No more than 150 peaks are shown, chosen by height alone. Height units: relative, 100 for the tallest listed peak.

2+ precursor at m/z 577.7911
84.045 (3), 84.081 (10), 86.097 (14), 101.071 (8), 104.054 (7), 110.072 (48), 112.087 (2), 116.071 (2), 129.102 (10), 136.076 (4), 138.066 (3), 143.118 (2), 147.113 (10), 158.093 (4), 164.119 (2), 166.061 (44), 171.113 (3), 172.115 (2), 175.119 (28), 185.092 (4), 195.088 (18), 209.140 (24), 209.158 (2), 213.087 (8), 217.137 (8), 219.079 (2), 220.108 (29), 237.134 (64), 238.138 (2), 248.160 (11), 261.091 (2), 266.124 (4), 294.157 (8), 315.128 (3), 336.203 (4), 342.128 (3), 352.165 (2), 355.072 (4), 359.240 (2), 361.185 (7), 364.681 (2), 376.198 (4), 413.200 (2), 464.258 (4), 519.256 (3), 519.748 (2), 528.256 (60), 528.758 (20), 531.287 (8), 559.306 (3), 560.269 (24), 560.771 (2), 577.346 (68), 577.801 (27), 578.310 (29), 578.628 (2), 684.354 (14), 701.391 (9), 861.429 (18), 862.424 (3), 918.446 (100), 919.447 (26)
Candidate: VHGC(+57.02)GLGIGER (prob. 99%)
PTMs: carbamidomethylation on C4
Formula: C47H79N17O15S
Theoretical neutral mass: 1153.5662 Da
Matched intensity: 56%
Cleavages seen: 7 of 10
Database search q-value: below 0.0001
Taxon: Myxococcus xanthus
Observed mass: 1153.568 Da
Residues whose order the peaks leave open: G5-L6, G7-I8, G9-E10
Annotation: imm E-H2O 84.045; imm L/I 86.097; imm H 110.072; imm R-NH3 112.087; internal GL-CO 143.118; y1-NH3+ 158.093; internal GL 171.113; y1+ 175.119; internal HG 195.088; a2+ 209.140; b2+ 237.134; b2+ iso1 238.138; b3+ 294.157; y3+ 361.185; y10-H2O++ 519.256; y10-NH3++ 519.748; y10++ 528.256; y10++ iso1 528.758; y5+ 531.287; y7+ 701.391; y8+ 861.429; y9+ 918.446; y9+ iso1 919.447

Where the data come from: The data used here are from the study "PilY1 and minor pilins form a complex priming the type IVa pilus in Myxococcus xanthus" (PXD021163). The sample was taken from Myxococcus xanthus DK 1622. Conditions of this sample: strain: DK1622 derivative. Enzyme used for proteolysis: trypsin. Measurements were performed with Q Exactive as the instrument.